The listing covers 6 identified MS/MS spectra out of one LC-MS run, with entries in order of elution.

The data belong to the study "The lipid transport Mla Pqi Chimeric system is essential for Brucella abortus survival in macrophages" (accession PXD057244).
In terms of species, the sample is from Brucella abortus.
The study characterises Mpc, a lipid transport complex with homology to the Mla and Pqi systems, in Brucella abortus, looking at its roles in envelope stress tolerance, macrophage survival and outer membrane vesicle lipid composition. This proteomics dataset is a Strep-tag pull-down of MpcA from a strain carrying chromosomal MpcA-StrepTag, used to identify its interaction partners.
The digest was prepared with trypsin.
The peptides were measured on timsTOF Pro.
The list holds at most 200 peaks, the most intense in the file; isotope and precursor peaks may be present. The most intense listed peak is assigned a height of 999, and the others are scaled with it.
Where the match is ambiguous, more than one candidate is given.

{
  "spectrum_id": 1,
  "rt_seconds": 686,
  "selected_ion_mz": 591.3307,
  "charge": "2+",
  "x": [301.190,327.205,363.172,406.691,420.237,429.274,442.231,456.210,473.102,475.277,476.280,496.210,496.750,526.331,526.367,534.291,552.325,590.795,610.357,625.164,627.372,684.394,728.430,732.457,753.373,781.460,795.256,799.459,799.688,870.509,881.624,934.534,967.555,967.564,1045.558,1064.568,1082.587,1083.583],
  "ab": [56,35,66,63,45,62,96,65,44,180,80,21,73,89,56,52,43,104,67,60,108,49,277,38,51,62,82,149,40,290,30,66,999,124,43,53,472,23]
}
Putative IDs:
- VDPAATTPKPGK: 99%
Mods: none; Calculated monoisotopic mass: 1180.6452 Da
Peak identities:
| m/z | ion |
|---|---|
| 301.19 | y3 |
| 429.27 | y4 |
| 442.23 | internal-PAATT |
| 475.28 | y10-18^2+ |
| 526.33 | y5 |
| 610.36 | y6-17 |
| 627.37 | y6 |
| 728.43 | y7 |
| 753.37 | b8 |
| 781.46 | y8-18 |
| 799.46 | y8 |
| 870.51 | y9 |
| 967.56 | y10 |
| 1064.57 | y11-18 |
| 1082.59 | y11 |
| 1083.58 | y11 13C |

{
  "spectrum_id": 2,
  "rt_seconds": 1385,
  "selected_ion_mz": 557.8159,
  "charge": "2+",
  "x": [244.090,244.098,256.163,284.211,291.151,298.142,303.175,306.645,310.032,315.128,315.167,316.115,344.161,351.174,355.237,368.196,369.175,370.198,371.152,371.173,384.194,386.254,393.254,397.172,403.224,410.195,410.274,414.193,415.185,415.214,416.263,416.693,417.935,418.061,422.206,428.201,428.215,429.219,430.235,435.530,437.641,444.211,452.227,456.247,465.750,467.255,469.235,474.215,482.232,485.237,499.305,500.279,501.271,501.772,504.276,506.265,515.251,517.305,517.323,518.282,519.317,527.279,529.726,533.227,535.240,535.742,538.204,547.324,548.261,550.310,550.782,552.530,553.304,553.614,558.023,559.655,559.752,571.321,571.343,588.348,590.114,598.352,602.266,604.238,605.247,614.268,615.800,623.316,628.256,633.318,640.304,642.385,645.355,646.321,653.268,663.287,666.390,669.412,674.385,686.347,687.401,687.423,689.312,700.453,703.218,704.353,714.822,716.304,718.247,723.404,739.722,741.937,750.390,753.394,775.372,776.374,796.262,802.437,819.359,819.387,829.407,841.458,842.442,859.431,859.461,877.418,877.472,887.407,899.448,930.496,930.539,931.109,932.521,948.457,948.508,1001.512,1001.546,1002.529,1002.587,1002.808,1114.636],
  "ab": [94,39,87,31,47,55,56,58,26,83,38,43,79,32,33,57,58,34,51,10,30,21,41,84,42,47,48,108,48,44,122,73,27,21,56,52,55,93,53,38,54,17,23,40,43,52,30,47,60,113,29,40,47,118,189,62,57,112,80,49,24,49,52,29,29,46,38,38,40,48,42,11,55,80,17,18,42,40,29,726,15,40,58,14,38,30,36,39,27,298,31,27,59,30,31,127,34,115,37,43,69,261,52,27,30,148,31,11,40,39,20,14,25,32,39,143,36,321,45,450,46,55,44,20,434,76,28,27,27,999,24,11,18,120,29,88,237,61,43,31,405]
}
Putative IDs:
- IAAGDVATLQR: 99%
Mods: none; Calculated monoisotopic mass: 1113.6142 Da
Peak identities:
| m/z | ion |
|---|---|
| 244.09 | internal-AGD |
| 256.16 | b3 |
| 303.18 | y2 |
| 315.13 | internal-AAGD |
| 410.20 | b5-18 |
| 416.26 | y3 |
| 428.22 | b5 |
| 430.24 | y8^2+ |
| 465.75 | y9^2+ |
| 499.31 | y4-18 |
| 500.28 | y4-17 |
| 501.27 | y10^2+ |
| 517.31 | y4 |
| 527.28 | b6 |
| 571.32 | y5-17 |
| 588.35 | y5 |
| 669.41 | y6-18 |
| 687.42 | y6 |
| 802.44 | y7 |
| 841.46 | y8-18 |
| 842.44 | y8-17 |
| 859.46 | y8 |
| 930.50 | y9 |
| 1001.55 | y10 |

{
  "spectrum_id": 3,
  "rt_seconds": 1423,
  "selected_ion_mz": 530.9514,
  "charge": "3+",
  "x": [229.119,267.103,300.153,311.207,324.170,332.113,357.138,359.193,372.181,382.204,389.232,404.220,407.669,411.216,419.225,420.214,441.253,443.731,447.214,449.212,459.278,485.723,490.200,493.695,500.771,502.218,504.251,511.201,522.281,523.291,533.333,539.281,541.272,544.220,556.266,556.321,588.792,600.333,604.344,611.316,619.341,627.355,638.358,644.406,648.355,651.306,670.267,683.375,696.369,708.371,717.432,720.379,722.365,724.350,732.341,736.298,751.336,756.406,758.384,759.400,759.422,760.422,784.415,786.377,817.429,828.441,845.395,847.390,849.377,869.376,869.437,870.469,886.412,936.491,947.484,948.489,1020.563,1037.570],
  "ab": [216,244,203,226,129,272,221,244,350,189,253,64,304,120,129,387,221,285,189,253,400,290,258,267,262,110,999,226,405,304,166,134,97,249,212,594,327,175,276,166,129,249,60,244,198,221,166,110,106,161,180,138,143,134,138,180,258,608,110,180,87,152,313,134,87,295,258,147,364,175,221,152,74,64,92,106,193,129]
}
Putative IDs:
- AEQPQPAIEAPAAAAR: 90%
Mods: none; Calculated monoisotopic mass: 1589.8162 Da
Peak identities:
| m/z | ion |
|---|---|
| 556.32 | y6 |
| 627.36 | y7 |
| 651.31 | b6 |
| 756.41 | y8 |
| 817.43 | b8-18 |
| 1037.57 | y11 |

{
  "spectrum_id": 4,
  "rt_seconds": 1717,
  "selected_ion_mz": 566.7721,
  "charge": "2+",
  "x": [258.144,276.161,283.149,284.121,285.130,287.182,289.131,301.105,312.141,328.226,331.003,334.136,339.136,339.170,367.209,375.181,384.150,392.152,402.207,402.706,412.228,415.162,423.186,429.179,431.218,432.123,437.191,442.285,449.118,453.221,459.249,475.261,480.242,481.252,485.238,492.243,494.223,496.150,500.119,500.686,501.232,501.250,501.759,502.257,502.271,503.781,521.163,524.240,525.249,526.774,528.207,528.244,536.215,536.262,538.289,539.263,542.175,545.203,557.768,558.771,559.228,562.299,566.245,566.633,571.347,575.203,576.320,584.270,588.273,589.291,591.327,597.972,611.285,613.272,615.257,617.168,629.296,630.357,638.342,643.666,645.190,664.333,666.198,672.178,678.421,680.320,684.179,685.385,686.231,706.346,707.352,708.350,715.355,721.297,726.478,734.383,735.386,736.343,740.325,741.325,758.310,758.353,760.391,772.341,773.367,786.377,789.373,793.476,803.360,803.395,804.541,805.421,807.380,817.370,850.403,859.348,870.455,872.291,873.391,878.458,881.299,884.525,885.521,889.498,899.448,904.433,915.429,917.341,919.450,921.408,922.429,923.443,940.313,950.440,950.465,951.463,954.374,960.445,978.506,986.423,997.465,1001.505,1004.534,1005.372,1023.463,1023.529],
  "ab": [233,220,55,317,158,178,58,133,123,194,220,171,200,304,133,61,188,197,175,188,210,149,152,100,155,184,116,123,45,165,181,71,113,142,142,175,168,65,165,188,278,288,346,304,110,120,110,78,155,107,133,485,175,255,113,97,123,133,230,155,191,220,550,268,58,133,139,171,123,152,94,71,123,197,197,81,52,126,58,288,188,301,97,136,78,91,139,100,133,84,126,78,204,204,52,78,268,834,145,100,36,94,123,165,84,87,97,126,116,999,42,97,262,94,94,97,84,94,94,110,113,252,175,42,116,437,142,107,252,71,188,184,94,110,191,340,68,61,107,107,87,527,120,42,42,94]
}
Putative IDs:
- MPTPDAMIEK: 99%
Mods: none; Calculated monoisotopic mass: 1131.5304 Da
Peak identities:
| m/z | ion |
|---|---|
| 258.14 | y2-18 |
| 312.14 | b3-18 |
| 402.21 | y7^2+ |
| 492.24 | y9-18^2+ |
| 501.25 | y9^2+ |
| 502.27 | y4-18 |
| 557.77 | p-18^2+ |
| 591.33 | y5 |
| 613.27 | b6 |
| 706.35 | y6 |
| 786.38 | y7-17 |
| 803.40 | y7 |
| 904.43 | y8 |
| 986.42 | b9 |
| 1001.51 | y9 |

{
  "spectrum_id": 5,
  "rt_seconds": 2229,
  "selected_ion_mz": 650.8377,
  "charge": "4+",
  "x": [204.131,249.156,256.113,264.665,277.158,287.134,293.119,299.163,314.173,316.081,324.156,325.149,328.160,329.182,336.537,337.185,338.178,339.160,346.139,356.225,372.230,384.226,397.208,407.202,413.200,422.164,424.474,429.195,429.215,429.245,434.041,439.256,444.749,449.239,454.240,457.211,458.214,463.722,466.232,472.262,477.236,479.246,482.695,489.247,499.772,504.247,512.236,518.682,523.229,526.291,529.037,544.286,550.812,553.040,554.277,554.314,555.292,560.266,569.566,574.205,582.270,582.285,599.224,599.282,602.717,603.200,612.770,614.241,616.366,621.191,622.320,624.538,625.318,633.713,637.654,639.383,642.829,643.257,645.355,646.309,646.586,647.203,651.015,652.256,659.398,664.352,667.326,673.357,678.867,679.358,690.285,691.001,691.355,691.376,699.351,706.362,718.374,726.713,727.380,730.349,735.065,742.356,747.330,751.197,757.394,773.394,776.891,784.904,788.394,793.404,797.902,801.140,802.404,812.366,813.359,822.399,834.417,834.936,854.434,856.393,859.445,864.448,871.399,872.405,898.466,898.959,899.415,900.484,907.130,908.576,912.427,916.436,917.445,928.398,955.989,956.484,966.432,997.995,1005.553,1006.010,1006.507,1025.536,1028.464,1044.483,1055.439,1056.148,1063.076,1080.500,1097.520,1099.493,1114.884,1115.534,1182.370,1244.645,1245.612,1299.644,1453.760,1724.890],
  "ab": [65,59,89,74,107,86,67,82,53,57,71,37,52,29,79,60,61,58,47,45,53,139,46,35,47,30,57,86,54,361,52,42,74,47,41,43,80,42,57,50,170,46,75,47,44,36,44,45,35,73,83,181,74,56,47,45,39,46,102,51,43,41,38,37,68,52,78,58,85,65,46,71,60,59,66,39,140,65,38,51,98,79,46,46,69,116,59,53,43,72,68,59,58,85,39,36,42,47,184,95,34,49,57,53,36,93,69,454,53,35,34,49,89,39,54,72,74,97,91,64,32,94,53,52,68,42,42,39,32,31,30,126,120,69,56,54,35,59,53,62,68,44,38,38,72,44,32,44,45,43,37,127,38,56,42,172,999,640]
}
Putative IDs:
- LYEALTNAGVDPLLDDKDERPGAK: 90%
Mods: none; Calculated monoisotopic mass: 2599.3130 Da
Peak identities:
| m/z | ion |
|---|---|
| 249.16 | a2 |
| 264.67 | y5^2+ |
| 277.16 | b2 |
| 287.13 | internal-TNA |
| 314.17 | internal-EAL |
| 329.18 | internal-LTN |
| 372.23 | y4 |
| 439.26 | internal-DPLL |
| 449.24 | a4 |
| 477.24 | b4 |
| 622.32 | y11^2+ |
| 646.59 | p-17^4+ |
| 673.36 | b6-18 |
| 678.87 | y12^2+ |
| 691.38 | b6 |
| 718.37 | y13-18^2+ |
| 727.38 | y13^2+ |
| 784.90 | y14^2+ |
| 788.39 | b7-17 |
| 834.42 | y15^2+ |
| 854.43 | y16-17^2+ |
| 898.47 | y17^2+ |
| 898.96 | y17^2+ 13C |
| 900.48 | y8 |
| 916.44 | b9-17 |
| 917.45 | b9-17 13C |
| 1006.01 | y19^2+ |
| 1006.51 | y19^2+ 13C |
| 1453.76 | y13 |
| 1724.89 | y16 |
Probably mixed in: IAAQWWDPQGK [z=2] - b4 384.23, y4 429.25, y6 730.35, y9 1115.53

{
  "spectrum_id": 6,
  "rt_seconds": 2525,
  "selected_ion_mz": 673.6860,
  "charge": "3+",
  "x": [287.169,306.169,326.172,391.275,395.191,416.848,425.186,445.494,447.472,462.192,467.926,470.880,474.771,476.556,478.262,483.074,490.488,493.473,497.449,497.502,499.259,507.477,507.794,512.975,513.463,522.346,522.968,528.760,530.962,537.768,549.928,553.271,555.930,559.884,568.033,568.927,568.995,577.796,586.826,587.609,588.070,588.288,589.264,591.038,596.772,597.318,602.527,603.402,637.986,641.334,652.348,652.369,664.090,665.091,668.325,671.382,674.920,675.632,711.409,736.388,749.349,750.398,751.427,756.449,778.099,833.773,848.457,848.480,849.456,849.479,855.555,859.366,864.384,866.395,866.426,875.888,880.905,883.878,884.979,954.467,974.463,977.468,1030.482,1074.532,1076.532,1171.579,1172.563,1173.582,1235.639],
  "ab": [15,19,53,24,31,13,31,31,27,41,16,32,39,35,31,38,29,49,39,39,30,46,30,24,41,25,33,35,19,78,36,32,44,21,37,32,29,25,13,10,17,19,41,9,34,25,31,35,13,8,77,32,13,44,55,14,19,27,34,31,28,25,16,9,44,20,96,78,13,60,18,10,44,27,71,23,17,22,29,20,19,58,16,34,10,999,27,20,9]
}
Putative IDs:
- VKGGYFPVPPIDSLQDMR: 90%
Mods: none; Calculated monoisotopic mass: 2018.0295 Da
Peak identities:
| m/z | ion |
|---|---|
| 326.17 | internal-PID |
| 528.76 | y9-18^2+ |
| 537.77 | y9^2+ |
| 652.35 | b6 |
| 749.35 | y6 |
| 848.46 | b8 |
| 849.46 | b8 13C |
| 864.38 | y7 |
| 977.47 | y8 |
| 1074.53 | y9 |
| 1171.58 | y10 |